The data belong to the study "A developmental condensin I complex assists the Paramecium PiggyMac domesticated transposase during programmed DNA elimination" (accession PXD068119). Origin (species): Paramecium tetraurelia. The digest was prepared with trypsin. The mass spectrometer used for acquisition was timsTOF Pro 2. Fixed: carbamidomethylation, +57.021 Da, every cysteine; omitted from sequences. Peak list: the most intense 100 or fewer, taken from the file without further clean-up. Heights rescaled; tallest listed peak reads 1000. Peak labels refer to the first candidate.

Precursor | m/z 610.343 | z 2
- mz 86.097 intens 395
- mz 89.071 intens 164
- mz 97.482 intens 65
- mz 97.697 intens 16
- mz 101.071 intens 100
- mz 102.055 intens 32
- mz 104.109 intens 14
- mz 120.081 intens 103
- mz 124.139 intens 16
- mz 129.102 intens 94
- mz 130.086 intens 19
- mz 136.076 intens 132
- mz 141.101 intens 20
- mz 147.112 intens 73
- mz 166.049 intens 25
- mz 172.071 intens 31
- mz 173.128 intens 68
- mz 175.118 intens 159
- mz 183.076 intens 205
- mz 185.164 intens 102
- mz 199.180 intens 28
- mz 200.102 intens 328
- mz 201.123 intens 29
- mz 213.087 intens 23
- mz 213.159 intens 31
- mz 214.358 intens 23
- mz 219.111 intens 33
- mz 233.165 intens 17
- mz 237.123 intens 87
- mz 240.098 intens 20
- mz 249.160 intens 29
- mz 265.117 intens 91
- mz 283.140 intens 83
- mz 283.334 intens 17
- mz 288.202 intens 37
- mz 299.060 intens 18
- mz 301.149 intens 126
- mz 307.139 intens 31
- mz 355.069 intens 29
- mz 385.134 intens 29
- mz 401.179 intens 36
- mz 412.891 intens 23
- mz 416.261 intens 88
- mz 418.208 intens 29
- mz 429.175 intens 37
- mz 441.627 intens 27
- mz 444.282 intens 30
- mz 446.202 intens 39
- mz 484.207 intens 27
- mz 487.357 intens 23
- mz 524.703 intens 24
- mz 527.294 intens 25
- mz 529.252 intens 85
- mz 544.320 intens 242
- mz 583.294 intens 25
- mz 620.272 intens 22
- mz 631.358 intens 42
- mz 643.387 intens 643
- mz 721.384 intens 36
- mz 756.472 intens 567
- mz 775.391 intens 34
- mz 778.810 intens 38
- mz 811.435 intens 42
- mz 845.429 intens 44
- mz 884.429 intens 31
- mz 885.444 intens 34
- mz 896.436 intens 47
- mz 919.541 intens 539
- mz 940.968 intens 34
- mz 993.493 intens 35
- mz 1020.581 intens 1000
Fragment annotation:
ion	m/z
y1	175.118
y2	288.202
y3	416.261
y4	544.320
y5	643.387
y6	756.472
y7	919.541
y8	1020.581
b2	200.102
b3	301.149
y4-NH3	527.294
b2-NH3	183.076
b3-H2O	283.140
b4-H2O	446.202
int(IV-CO)	185.164
int(IV)	213.159
int(TY-CO)	237.123
int(TY)	265.117
Imm-L/I	86.097
Imm-Q	101.071
Imm-Y	136.076
Top hit: AQTYIVQQLR
How sure: 99%
Next best: none in contention
Monoisotopic mass: 1218.6721 Da
Bond coverage: 8 of 9
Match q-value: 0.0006
Protein match: 3'(2'),5'-bisphosphate nucleotidase (GSPATT00032260001, A0BU11)
Organism: Paramecium tetraurelia
Precursor neutral mass: 1218.671 Da